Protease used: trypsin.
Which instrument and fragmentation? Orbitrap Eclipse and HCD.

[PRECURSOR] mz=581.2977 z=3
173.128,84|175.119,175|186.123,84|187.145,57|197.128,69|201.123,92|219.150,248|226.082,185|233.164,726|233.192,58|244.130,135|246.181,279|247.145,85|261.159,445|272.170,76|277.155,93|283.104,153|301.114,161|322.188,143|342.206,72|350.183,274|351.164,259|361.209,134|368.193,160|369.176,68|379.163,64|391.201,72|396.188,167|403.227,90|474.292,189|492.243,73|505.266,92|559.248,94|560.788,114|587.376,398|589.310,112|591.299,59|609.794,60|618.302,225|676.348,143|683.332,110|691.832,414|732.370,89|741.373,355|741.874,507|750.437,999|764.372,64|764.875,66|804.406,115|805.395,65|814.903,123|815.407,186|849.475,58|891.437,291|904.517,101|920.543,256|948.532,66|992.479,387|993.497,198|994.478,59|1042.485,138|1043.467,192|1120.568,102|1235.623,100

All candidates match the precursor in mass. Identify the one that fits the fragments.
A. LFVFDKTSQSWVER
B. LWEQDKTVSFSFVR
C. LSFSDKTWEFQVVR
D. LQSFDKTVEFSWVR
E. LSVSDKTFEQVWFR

Best fit: A
b and y ions matched in the spectrum: 15 for A, 2 for B, 3 for C, 2 for D and 4 for E.

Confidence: 0.99
Marked peaks: 233.164 -> a2, 741.874 -> y12^2 isotope, 261.159 -> b2, 691.832 -> y11^2, 992.479 -> y8, 741.373 -> y12^2, 891.437 -> y7, 618.302 -> y10^2, 815.407 -> y13^2 isotope, 175.119 -> y1, 676.348 -> y5, 814.903 -> y13^2, 804.406 -> y6, 560.788 -> y9^2, 589.310 -> y4, 683.332 -> y11-17^2, 1120.568 -> y9, 1235.623 -> y10, 403.227 -> y3, 732.370 -> y12-18^2, 492.243 -> FDKT internal, 391.201 -> FDK internal, 609.794 -> y10-17^2